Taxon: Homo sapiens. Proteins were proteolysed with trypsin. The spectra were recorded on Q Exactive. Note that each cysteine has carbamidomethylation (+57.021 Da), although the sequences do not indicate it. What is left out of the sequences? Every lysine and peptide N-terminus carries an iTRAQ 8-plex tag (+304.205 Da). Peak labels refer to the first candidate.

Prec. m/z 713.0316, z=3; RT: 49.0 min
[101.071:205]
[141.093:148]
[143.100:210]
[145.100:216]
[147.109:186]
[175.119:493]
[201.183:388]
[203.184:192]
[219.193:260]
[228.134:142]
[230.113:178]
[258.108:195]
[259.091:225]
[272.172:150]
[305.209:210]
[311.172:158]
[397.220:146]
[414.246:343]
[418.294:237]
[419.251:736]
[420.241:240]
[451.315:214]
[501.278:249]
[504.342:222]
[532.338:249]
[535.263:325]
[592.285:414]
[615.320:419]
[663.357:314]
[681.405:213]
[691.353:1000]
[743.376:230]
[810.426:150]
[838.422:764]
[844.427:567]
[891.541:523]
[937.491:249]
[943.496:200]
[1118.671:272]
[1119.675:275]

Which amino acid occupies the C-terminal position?
Arginine, R.

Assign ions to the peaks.
b4	691.35
b5	838.42
y8	844.43
y1	175.12
y6	615.32
b3	592.29
y4	414.25
b2	535.26
a4	663.36
y5	501.28
b6	937.49
b1	420.24
y7	743.38
Imm-Q	101.07
y9	943.50
int QE	258.11
int TQ	230.11
a5	810.43
y4-NH3	397.22
int VQ	228.13

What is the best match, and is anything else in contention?
DDGVFVQEVTQNSPAAR
Estimated confidence: 99%